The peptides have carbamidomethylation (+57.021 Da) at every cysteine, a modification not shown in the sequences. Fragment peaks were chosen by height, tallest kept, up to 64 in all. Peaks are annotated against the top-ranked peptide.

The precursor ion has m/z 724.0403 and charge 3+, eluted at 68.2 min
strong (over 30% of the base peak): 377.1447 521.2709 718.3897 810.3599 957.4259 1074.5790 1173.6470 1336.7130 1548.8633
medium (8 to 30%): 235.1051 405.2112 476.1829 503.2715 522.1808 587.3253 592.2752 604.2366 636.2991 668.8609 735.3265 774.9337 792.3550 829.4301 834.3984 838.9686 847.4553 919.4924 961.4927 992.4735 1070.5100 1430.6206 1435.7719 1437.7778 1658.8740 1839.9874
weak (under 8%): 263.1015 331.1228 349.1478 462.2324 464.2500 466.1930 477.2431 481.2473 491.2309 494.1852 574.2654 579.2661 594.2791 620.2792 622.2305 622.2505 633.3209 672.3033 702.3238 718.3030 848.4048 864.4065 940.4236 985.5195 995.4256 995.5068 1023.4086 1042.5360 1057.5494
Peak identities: 847.4553: y7, 961.4927: y8, 481.2473: y8^2+, 1074.5790: y9, 1173.6470: y10, 587.3253: y10^2+, 1336.7130: y11, 668.8609: y11^2+, 1435.7719: y12, 718.3897: y12^2+, 1548.8633: y13, 774.9337: y13^2+, 838.9686: y14^2+, 1839.9874: y15, 331.1228: b4, 494.1852: b5, 622.2505: b6, 735.3265: b7, 834.3984: b8, 829.4301: y7-H2O, 1057.5494: y9-NH3, 476.1829: b5-H2O, 604.2366: b6-H2O, 718.3030: b7-NH3, 466.1930: a5, 405.2112: int YQL
Call: SGGEYQLVYVLNQDTIKDK
Confidence in the match: 99%
Other candidates: n/a
PTMs: none | Theoretical neutral mass: 2169.0954 Da | Intensity explained: 43% | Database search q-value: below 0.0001 | Measured neutral mass: 2169.099 Da | Residues whose order the peaks leave open: S1-E4, Q13-K19

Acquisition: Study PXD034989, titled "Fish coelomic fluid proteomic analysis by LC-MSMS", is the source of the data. Digest: trypsin. Acquisition instrument: timsTOF Pro.